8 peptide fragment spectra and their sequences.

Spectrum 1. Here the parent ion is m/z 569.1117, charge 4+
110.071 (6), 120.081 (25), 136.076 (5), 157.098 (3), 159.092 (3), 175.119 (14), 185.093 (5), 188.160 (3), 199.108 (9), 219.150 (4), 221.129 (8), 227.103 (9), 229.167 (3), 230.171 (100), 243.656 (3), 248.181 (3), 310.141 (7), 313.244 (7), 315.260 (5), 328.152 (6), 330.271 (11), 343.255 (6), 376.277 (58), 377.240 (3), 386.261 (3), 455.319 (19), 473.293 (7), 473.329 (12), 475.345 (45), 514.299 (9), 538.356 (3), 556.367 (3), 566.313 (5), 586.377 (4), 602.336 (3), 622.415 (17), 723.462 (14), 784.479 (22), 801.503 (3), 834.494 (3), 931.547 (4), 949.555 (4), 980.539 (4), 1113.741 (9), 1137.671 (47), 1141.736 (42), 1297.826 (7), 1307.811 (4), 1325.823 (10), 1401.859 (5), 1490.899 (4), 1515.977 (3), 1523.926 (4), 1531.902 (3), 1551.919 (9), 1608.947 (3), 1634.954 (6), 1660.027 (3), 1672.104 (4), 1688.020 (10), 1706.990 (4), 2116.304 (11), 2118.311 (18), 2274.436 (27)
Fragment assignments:
y1 376.277
y2 473.329
y8 1672.104
b1 343.255
b4 602.336
b9 1688.020
y2-H2O 455.319
y7-NH3 1297.826
a1 315.260
a9 1660.027
tag ion 230.171
Best candidate: [TMT6plex]-ISGDK[TMT6plex]K[TMT6plex]LEEIPK[TMT6plex] (0.90)
PTMs: a TMT 6/10/11-plex tag on the N-terminus, a TMT 6/10/11-plex tag on K5, a TMT 6/10/11-plex tag on K6 and a TMT 6/10/11-plex tag on K12
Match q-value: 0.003
Precursor neutral mass: 2272.418 Da

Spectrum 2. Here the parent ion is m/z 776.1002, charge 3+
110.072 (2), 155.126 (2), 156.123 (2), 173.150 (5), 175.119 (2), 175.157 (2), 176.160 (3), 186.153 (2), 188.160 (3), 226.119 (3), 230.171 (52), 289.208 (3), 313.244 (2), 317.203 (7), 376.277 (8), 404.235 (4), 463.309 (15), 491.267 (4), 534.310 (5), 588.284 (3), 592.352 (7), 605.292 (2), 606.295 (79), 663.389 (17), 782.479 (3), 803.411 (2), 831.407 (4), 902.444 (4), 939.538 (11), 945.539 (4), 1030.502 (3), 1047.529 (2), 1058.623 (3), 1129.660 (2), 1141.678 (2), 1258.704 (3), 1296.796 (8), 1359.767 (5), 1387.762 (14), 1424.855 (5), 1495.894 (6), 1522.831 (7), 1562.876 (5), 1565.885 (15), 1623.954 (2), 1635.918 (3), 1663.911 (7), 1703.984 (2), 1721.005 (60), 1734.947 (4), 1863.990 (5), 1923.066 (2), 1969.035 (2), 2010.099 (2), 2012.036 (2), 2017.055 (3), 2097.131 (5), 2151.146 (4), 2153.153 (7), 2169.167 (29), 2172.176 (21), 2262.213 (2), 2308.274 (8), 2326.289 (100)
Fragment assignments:
y1 376.277
y2 463.309
y3 592.352
y4 663.389
y6 939.538
y7 1296.796
y8 1424.855
y9 1495.894
y10 1623.954
y11 1721.005
y13 1923.066
y14 2010.099
b1 317.203
b2 404.235
b3 491.267
b4 606.295
b6 831.407
b7 902.444
b8 1030.502
b9 1387.762
b11 1663.911
b12 1734.947
b13 1863.990
y11-NH3 1703.984
b4-H2O 588.284
a1 289.208
a6 803.411
a9 1359.767
a11 1635.918
precursor 2326.289
int PQ 226.119
int PQAQK[TMT6plex] 782.479
int PQAQK[TMT6plex]Y 945.539
tag ion 230.171
Best candidate: [TMT6plex]-SSSDPQAQK[TMT6plex]YIAESK[TMT6plex] (0.99)
PTMs: a TMT 6/10/11-plex tag on the N-terminus, a TMT 6/10/11-plex tag on K9 and a TMT 6/10/11-plex tag on K15
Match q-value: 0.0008
Precursor neutral mass: 2325.279 Da

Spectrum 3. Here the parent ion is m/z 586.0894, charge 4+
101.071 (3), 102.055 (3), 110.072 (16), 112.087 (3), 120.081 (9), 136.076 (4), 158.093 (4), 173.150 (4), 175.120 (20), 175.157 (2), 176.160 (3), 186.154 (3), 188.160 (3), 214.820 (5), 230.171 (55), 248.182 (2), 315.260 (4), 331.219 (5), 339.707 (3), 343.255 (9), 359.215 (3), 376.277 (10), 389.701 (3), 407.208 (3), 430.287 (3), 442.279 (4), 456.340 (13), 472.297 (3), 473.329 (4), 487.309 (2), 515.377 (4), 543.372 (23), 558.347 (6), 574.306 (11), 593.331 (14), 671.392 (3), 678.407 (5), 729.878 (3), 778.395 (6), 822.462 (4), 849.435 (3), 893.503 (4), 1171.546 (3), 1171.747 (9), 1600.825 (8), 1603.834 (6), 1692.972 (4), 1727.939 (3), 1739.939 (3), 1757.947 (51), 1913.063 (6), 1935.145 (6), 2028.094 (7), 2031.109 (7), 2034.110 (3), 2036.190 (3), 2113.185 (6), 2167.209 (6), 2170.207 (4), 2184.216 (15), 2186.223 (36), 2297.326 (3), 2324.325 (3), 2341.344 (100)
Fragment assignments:
y1 175.120
y3 407.208
y5 893.503
b1 331.219
b2 430.287
b12 1935.145
b13 2036.190
y1-NH3 158.093
precursor 2341.344
imm E 102.055
imm R-NH3 112.087
tag ion 230.171
Best candidate: [TMT6plex]-TVSSSSLK[TMT6plex]AEK[TMT6plex]ETMR (0.90)
PTMs: a TMT 6/10/11-plex tag on the N-terminus, a TMT 6/10/11-plex tag on K8 and a TMT 6/10/11-plex tag on K11
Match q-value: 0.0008
Precursor neutral mass: 2340.328 Da

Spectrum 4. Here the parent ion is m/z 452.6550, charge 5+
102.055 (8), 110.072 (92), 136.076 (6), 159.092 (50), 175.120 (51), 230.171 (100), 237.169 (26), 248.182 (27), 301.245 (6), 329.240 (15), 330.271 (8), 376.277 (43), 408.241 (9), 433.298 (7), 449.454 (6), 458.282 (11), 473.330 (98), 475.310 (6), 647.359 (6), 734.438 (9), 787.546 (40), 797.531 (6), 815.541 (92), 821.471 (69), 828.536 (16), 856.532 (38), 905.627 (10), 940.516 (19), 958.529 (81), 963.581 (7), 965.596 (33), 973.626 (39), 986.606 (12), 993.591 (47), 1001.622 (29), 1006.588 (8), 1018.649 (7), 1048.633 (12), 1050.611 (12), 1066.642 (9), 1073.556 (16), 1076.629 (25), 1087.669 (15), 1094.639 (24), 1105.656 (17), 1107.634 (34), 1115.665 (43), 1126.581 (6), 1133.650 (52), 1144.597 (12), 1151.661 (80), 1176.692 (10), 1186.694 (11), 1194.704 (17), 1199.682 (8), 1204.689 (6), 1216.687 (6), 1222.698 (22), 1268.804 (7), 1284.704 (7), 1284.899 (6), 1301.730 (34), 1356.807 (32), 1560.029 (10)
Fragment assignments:
y1 175.120
y4 734.438
y5 821.471
y6 958.529
y7 1073.556
y8 1144.597
b1 329.240
b2 458.282
b3 815.541
b4 1001.622
b5 1115.665
b6 1186.694
b7 1301.730
y6-H2O 940.516
y8-H2O 1126.581
b3-H2O 797.531
b7-NH3 1284.704
a1 301.245
a3 787.546
a4 973.626
a5 1087.669
int SK[TMT6plex]SD 647.359
imm E 102.055
imm H 110.072
imm W 159.092
tag ion 230.171
Best candidate: [TMT6plex]-VEK[TMT6plex]WNADHSK[TMT6plex]SDR (0.99)
PTMs: a TMT 6/10/11-plex tag on the N-terminus, a TMT 6/10/11-plex tag on K3 and a TMT 6/10/11-plex tag on K10
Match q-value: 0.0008
Precursor neutral mass: 2258.239 Da

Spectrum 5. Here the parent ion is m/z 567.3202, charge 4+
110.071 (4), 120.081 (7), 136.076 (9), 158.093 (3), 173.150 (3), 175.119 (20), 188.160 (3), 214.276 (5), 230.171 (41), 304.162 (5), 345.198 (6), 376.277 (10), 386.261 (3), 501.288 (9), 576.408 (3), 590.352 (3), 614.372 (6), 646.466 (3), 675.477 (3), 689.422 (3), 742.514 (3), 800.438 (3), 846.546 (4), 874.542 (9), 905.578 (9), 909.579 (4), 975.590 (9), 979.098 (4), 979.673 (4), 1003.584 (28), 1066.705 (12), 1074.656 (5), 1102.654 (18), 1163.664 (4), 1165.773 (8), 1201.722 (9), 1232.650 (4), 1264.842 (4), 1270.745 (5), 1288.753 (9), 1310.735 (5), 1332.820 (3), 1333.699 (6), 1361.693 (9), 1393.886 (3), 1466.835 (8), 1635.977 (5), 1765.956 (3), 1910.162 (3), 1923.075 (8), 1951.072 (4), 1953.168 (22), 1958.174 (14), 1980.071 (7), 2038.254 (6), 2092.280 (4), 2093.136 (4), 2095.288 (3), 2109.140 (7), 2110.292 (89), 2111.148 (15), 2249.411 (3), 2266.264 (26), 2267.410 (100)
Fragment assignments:
y1 175.119
y4 742.514
y5 905.578
y7 1163.664
y8 1310.735
y9 1466.835
b1 345.198
b3 501.288
b4 614.372
b6 800.438
b9 1232.650
b10 1361.693
y1-NH3 158.093
a10 1333.699
precursor 2266.264
imm F 120.081
imm Y 136.076
tag ion 230.171
Best candidate: [TMT6plex]-DVGLADRFEEYPK[TMT6plex]LR (0.99)
PTMs: a TMT 6/10/11-plex tag on the N-terminus and a TMT 6/10/11-plex tag on K13
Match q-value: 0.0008
Precursor neutral mass: 2265.252 Da

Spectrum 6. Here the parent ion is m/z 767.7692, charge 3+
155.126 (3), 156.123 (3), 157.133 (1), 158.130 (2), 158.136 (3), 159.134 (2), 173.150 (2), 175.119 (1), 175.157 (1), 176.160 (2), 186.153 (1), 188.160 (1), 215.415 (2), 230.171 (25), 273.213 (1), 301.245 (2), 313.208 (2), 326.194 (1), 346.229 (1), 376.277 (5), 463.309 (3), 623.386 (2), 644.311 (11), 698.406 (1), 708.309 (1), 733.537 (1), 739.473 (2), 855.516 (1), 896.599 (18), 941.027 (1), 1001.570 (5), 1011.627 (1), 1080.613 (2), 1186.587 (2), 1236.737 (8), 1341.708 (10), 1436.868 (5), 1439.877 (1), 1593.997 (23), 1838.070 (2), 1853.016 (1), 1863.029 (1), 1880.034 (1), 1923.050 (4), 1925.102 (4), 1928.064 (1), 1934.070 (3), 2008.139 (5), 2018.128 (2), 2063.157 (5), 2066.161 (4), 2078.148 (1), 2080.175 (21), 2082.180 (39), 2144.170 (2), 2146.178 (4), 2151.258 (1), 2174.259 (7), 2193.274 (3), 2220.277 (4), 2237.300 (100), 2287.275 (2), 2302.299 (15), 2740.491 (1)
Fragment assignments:
y1 376.277
y2 733.537
y3 896.599
y4 1011.627
y6 1236.737
y7 1593.997
y9 1838.070
y10 1925.102
b4 708.309
b4-CH4SO 644.311
b5-CH4SO 1001.570
b8-CH4SO 1341.708
tag ion 230.171
Best candidate: [TMT6plex]-M[Oxidation]SEDK[TMT6plex]PQDYK[TMT6plex]K[TMT6plex] (0.99)
PTMs: a TMT 6/10/11-plex tag on the N-terminus, oxidation on M1, a TMT 6/10/11-plex tag on K5, a TMT 6/10/11-plex tag on K10 and a TMT 6/10/11-plex tag on K11
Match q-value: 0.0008
Precursor neutral mass: 2300.286 Da

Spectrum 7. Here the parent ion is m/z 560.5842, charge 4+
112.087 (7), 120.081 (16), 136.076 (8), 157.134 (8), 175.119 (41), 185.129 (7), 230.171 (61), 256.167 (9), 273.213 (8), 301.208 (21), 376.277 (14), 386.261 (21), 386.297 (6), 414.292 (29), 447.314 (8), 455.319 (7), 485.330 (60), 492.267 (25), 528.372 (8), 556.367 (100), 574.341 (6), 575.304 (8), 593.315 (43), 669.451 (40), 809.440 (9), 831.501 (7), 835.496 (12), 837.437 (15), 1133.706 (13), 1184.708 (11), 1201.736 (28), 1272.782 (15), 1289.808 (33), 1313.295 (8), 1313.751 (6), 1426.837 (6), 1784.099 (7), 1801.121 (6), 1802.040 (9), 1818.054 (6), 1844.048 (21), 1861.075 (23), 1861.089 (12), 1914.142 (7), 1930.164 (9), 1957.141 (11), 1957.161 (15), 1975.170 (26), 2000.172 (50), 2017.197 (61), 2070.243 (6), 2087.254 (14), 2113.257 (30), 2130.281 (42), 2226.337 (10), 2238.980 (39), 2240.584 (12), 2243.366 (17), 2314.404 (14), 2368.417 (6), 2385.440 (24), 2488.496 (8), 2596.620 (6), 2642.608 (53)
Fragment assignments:
y1 175.119
y6 835.496
y8 1289.808
b2 492.267
b3 593.315
b5 837.437
y8-NH3 1272.782
b3-H2O 575.304
a5 809.440
imm R-NH3 112.087
imm F 120.081
tag ion 230.171
Best candidate: [TMT6plex]-FDTPFLPK[TMT6plex]PLFFRR (0.90)
PTMs: a TMT 6/10/11-plex tag on the N-terminus and a TMT 6/10/11-plex tag on K8
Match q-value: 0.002
Precursor neutral mass: 2238.308 Da

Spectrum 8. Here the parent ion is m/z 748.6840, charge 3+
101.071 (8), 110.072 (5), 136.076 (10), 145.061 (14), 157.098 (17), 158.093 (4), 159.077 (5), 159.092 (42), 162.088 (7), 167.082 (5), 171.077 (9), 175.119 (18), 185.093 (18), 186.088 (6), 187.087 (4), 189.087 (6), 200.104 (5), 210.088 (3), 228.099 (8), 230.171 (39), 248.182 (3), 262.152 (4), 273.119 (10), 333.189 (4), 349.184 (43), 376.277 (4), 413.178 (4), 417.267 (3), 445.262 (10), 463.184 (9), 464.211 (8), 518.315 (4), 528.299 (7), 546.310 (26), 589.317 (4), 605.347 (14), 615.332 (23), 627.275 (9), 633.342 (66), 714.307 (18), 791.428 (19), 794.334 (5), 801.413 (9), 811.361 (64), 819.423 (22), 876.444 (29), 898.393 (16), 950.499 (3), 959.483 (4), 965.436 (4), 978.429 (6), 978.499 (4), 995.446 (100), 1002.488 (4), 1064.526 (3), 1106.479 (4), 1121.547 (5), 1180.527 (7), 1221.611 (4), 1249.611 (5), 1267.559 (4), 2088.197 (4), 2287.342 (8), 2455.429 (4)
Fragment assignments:
y1 175.119
y2 262.152
y3 349.184
y4 464.211
y5 627.275
y6 714.307
y7 811.361
y8 898.393
y9 995.446
y11 1180.527
y12 1267.559
b3 445.262
b4 546.310
b5 633.342
b6 819.423
b7 876.444
b9 1064.526
b10 1121.547
b11 1249.611
y1-NH3 158.093
y7-NH3 794.334
y10-NH3 1106.479
b4-H2O 528.299
b5-H2O 615.332
b6-H2O 801.413
b8-H2O 959.483
a3 417.267
a4 518.315
a5 605.347
a6 791.428
a11 1221.611
int SG 145.061
int PS-CO 157.098
int GT 159.077
int PS-H2O 167.082
int TS-H2O 171.077
int PS 185.093
int GQ 186.088
int TS 189.087
int SGQ 273.119
int PSYD 463.184
imm Q 101.071
imm Y 136.076
imm W 159.092
tag ion 230.171
Best candidate: [TMT6plex]-GGTTSWGTSGQPSPSYDSSR (0.99)
PTMs: a TMT 6/10/11-plex tag on the N-terminus
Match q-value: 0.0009
Precursor neutral mass: 2243.030 Da

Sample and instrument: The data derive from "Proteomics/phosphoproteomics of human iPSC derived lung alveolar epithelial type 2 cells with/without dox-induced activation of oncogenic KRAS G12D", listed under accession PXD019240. Source organism: Homo sapiens. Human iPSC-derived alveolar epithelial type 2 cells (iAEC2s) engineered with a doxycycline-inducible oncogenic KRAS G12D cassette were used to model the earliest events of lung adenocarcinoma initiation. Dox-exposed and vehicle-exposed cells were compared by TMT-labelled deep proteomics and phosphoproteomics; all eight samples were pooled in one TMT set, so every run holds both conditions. Proteolysis: trypsin. Instrument: Q Exactive HF-X. Where isotope peaks gave a fragment's charge, it was converted to its singly charged m/z.